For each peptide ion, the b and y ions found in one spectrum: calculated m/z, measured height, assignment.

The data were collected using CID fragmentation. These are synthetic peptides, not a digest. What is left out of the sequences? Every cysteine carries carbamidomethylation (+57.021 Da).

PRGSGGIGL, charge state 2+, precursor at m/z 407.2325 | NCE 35
132.1019 8 y1
189.1234 50 y2
254.1611 3 b2
302.2074 4 y3
313.1745 7 b7^2
341.6852 18 b8^2
398.2146 35 b4
455.2361 3 b5
512.2576 15 b6
560.3038 2 y7
625.3416 100 b7
682.3631 33 b8

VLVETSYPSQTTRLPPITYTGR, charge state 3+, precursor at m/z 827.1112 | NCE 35
312.2282 5 b3
441.2708 2 b4
452.7480 12 y8^2
496.2514 2 y4
509.2900 1 y9^2
542.3184 5 b5
587.3406 1 y10^2
597.2991 3 y5
629.3505 5 b6
637.8644 2 y11^2
688.3882 7 y12^2
710.3832 2 y6
731.8804 5 b13^2
752.4175 4 y13^2
788.4225 22 b14^2
792.4138 12 b7
795.9335 12 y14^2
807.4359 10 y7
836.9489 2 b15^2
844.4600 100 y15^2
885.4753 2 b16^2
889.4666 2 b8
904.4887 21 y8
925.9916 46 y16^2
942.0173 1 b17^2
969.5076 43 y17^2
976.4986 1 b9
1017.5728 3 y9
1020.0314 55 y18^2
1074.0728 2 b19^2
1084.5527 54 y19^2
1104.5571 2 b10
1124.5967 5 b20^2
1134.0869 53 y20^2
1153.1073 4 b21^2
1190.6290 3 y21^2
1575.8376 3 b14

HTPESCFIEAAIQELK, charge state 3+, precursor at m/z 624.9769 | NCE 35
233.1082 1 b4^2
239.1139 1 b2
260.1969 10 y2
276.6243 3 b5^2
315.6947 4 y5^2
351.2133 2 y6^2
356.6396 3 b6^2
386.7318 7 y7^2
389.2395 27 y3
430.1738 13 b7^2
451.2531 9 y8^2
465.2092 8 b4
486.7158 36 b8^2
507.7951 10 y9^2
517.2980 43 y4
551.2371 68 b9^2
552.2413 12 b5
581.3293 14 y10^2
586.7557 67 b10^2
630.3821 28 y5
661.3447 2 y11^2
678.8163 62 b12^2
701.4192 45 y6
704.8607 1 y12^2
712.2719 12 b6
742.8456 21 b13^2
769.3820 1 y13^2
772.4564 40 y7
807.3669 33 b14^2
817.9084 3 y14^2
859.3403 35 b7
863.9089 100 b15^2
868.4322 3 y15^2
901.4989 42 y8
972.4244 14 b8
1014.5830 6 y9
1101.4669 6 b9
1161.6514 1 y10
1172.5040 2 b10
1243.5413 4 b11

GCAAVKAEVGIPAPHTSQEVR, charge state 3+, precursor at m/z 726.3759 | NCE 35
274.1874 20 y2
289.0965 4 b3
360.1336 7 b4
403.2299 3 y3
428.7172 12 y7^2
443.7262 1 b9^2
459.2020 17 b5
472.2369 3 b10^2
477.2436 66 y8^2
512.7621 5 y9^2
528.7789 6 b11^2
531.2885 3 y4
561.2885 100 y10^2
577.3054 3 b12^2
587.2970 5 b6
612.8239 2 b13^2
617.8306 6 y11^2
618.3206 16 y5
646.3413 6 y12^2
658.3341 6 b7
661.3503 1 b14^2
695.8755 19 y13^2
719.3682 20 y6
760.3968 5 y14^2
780.4036 5 b16^2
787.3767 10 b8
795.9153 22 y15^2
856.4272 10 y7
859.9628 50 y16^2
886.4451 11 b9
887.9489 5 b18^2
909.4971 17 y17^2
943.4666 38 b10
945.0156 22 y18^2
952.4702 45 b19^2
953.4799 67 y8
980.5342 10 y19^2
1002.0044 7 b20^2
1024.5171 9 y9
1056.5507 81 b11
1121.5698 70 y10
1224.6405 22 b13
1291.6753 2 y12

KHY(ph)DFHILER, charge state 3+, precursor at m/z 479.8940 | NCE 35
175.1190 3 y1
266.1612 1 b2
304.1616 2 y2
334.1979 8 y5^2
407.7321 100 y6^2
417.2456 17 y3
454.6762 21 b6^2
465.2456 3 y7^2
511.2182 10 b7^2
530.3297 29 y4
567.7603 2 b8^2
586.7604 12 y8^2
624.2178 42 b4
632.2816 6 b9^2
655.2899 80 y9^2
667.3886 2 y5
771.2862 2 b5
929.4839 1 y7

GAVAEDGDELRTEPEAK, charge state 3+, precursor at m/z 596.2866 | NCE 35
228.1343 9 b3
299.1714 6 b4
415.7220 1 y7^2
428.2140 4 b5
444.2453 1 y4
472.2640 2 y8^2
536.7853 2 y9^2
543.2409 2 b6
557.2622 2 b11^2
622.8095 14 y11^2
672.3073 1 b13^2
674.3356 1 y6
680.3230 27 y12^2
744.8442 60 y13^2
780.3629 100 y14^2
785.3550 2 b15^2
829.8970 12 y15^2
830.4366 8 y7

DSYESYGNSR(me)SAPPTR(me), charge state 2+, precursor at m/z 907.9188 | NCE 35
387.2350 1 y3
484.2878 15 y4
555.3250 4 y5
582.2042 1 b5
617.3204 1 y11^2
642.3569 9 y6
660.8364 23 y12^2
666.2786 1 b12^2
725.3577 1 y13^2
806.8893 2 y14^2
813.8552 1 b15^2
850.4053 100 y15^2
899.5057 27 y8
1173.4807 3 b10
1260.5127 3 b11
1331.5498 16 b12
1626.7030 6 b15

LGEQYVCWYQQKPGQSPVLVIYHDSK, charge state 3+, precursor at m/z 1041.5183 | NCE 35
349.1718 3 y3
428.2140 5 b4
486.2307 4 y4
487.7689 2 y8^2
591.2773 9 b5
629.3455 2 y11^2
649.2940 17 y5
690.3457 14 b6
721.8856 2 y13^2
762.3781 29 y6
770.4119 43 y14^2
834.4594 32 y15^2
840.8956 2 b13^2
850.3763 7 b7
861.4465 15 y7
869.4063 2 b14^2
898.4887 7 y16^2
933.4356 2 b15^2
962.5180 17 y17^2
974.5306 9 y8
976.9516 9 b16^2
1025.4780 7 b17^2
1073.5990 4 y9
1075.0122 1 b18^2
1131.5542 3 b19^2
1137.0894 32 y19^2
1170.6517 26 y10
1181.0885 7 b20^2
1199.5190 11 b9
1217.1046 100 y20^2
1237.6305 7 b21^2
1257.6837 17 y11
1266.6388 49 y21^2
1319.1621 3 b22^2
1327.5776 9 b10
1348.1705 40 y22^2
1385.7423 2 y12
1412.1998 3 y23^2
1442.7638 2 y13
1445.2051 31 b24^2
1455.6361 12 b11
1476.7211 2 y24^2
1488.7211 3 b25^2
1505.2318 2 y25^2
1539.8165 20 y14
1583.7311 11 b12
1795.9701 1 y16
1865.8639 2 b15

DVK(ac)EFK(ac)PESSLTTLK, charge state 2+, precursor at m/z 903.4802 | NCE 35
361.2445 2 y3
385.2082 8 b3
462.2922 3 y4
514.2507 8 b4
575.3763 2 y5
616.2957 2 b10^2
661.3192 10 b5
662.4083 4 y6
711.3798 1 y12^2
749.4404 3 y7
796.4325 32 y13^2
830.4274 1 b14^2
831.4247 56 b6
878.4829 1 y8
975.5357 100 y9
1057.5200 1 b8
1144.5521 2 b9
1145.6412 26 y10
1231.5841 1 b10
1292.7096 18 y11
1344.6682 2 b11
1421.7522 15 y12
1445.7158 3 b12
1546.7635 2 b13
1659.8475 4 b14